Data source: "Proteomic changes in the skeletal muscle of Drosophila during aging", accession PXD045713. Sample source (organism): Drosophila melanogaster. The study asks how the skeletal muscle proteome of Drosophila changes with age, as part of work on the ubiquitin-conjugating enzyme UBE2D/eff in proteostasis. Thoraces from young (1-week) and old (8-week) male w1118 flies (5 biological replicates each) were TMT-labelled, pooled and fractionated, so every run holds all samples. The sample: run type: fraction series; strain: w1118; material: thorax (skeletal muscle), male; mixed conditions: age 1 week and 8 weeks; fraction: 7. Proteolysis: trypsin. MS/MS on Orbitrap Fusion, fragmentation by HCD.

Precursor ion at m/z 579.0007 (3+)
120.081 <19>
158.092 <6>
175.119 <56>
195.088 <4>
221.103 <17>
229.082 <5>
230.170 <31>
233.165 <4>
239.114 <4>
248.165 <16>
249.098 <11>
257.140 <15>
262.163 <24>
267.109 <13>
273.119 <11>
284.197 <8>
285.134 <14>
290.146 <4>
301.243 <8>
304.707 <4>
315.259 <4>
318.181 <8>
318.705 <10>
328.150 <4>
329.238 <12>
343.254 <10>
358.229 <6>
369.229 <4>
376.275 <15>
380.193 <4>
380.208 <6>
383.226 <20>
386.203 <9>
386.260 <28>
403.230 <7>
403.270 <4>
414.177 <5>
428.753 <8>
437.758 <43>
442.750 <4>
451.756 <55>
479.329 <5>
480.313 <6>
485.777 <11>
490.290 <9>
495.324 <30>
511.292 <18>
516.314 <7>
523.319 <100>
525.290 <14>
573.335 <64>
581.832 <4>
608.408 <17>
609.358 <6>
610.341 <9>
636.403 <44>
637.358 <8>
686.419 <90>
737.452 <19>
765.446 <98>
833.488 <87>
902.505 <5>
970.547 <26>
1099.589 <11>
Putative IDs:
1) (tmt)-VGHLEHFLGIIDR - 0.99
Elemental formula: C77[13C]4H128N21[15N]O20
Monoisotopic mass: 1733.9780 Da
Precursor error: +1.3 ppm
Explained intensity: 83%
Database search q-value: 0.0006
Protein: LD20892p (Myd88, Q7K105)
Location: 152-164
Observed mass: 1733.980 Da
Stretches of unproven order: none
Assigned peaks:
| m/z | ion |
|---|---|
| 523.32 | b3 |
| 765.45 | b5 |
| 686.42 | y6 |
| 833.49 | y7 |
| 573.34 | y5 |
| 175.12 | y1 |
| 451.76 | b6++ |
| 636.40 | b4 |
| 230.17 | tag ion |
| 495.32 | a3 |
| 386.26 | b2 |
| 970.55 | y8 |
| 262.16 | b3++ |
| 383.23 | b5++ |
| 737.45 | a5 |
| 120.08 | imm(F) |
| 608.41 | a4 |
| 257.14 | int. HF-CO |
| 285.13 | int. HF |
| 525.29 | b7++ |
| 267.11 | int. EH |
| 329.24 | b1 |
| 485.78 | y8++ |
| 273.12 | y2-NH3 |
| 249.10 | int. EH-H2O |
| 1099.59 | y9 |
| 318.71 | b4++ |
| 386.20 | y3-NH3 |
| 610.34 | b9++ |
| 318.18 | int. FLG |
| 284.20 | int. LGI |
| 301.24 | a1 |
| 403.23 | y3 |
| 516.31 | y4 |
| 158.09 | y1-NH3 |
| 902.51 | b6 |
| 414.18 | int. EHF |
| 380.19 | int. HLE |
| 290.15 | y2 |
| 239.11 | int. EH-CO |
| 581.83 | b8++ |
| 195.09 | int. GH |
| 442.75 | b6-H2O++ |